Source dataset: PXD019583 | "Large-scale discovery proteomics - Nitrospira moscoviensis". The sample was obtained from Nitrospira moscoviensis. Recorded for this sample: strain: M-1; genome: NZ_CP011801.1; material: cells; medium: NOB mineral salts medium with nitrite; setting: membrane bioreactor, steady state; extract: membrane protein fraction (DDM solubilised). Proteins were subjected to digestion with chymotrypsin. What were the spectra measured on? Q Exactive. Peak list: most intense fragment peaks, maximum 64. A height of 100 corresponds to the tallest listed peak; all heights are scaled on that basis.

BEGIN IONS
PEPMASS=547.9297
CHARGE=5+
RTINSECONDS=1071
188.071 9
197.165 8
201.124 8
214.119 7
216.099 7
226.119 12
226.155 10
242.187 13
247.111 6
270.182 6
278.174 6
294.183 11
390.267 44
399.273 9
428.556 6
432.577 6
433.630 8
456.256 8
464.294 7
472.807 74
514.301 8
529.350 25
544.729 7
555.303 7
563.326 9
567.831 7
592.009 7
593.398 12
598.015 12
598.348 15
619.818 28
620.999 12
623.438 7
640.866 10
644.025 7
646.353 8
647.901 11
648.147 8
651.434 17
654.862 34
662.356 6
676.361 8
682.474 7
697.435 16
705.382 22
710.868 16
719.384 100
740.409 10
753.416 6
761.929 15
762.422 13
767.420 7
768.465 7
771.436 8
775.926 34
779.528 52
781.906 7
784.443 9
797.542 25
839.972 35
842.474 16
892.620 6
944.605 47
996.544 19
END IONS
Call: KARIGRNPQTGEEIKIPAKRVVKF
Certainty: 0.90
Mods: none
Elemental formula: C122H211N39O32
Theoretical neutral mass: 2734.6082 Da
Precursor error: +1.4 ppm
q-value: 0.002
Source protein: Viral histone-like protein (hupB, A0A0K2GIF8)
Protein positions: 58-81
Organism: Nitrospira moscoviensis
Specificity: one end was not made by the enzyme
Order not fixed by the main ion series: K1-E12, P17-V22, K23-F24
Explained peaks: internal-PQ = 226.119 | internal-IK = 242.187 | y2 = 294.183 | y11^3 = 433.630 | y8-NH3^2 = 464.294 | y8^2 = 472.807 | y9^2 = 529.350 | y10^2 = 593.398 | b16^3 = 598.015 | b16^3 iso1 = 598.348 | b12-NH3^2 = 646.353 | internal-PAKRVV = 651.434 | b12^2 = 654.862 | b13-NH3^2 = 710.868 | b13^2 = 719.384 | b14-NH3^2 = 767.420 | b14^2 = 775.926 | b15^2 = 839.972 | y8 = 944.605